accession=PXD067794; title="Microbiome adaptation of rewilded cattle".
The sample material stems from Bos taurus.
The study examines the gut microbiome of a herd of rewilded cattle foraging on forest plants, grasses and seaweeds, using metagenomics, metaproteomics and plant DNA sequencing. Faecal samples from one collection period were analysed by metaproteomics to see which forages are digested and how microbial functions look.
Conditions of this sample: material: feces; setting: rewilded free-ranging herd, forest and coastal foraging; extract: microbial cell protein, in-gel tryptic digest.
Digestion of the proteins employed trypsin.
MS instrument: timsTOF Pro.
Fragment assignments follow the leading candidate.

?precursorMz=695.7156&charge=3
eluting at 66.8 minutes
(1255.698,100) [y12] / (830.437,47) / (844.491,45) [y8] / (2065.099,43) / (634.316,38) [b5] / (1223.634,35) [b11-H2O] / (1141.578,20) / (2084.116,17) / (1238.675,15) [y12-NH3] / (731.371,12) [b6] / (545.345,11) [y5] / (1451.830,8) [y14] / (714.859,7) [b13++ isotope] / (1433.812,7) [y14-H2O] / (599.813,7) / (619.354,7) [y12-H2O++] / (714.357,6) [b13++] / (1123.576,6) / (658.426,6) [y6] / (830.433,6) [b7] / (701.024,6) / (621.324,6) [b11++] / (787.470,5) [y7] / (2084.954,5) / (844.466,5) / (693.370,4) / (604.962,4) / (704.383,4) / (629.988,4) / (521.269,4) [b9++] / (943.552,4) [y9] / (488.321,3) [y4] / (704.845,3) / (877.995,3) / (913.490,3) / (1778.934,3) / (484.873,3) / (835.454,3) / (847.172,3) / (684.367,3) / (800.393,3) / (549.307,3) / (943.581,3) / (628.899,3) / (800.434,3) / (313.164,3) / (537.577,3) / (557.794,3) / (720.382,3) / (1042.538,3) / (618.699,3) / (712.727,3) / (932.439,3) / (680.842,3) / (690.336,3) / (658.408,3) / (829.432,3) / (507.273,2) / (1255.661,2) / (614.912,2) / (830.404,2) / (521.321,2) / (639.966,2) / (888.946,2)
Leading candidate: RFC[+57.0215]GLPVPNTVGELGTVLR [99%]
Mods: carbamidomethylation on C3
Theoretical neutral mass: 2084.1201 Da
Backbone bonds with an ion: 10 of 18
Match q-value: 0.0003
Order not shown by the fragments: R1-L5, P8-N9, T16-R19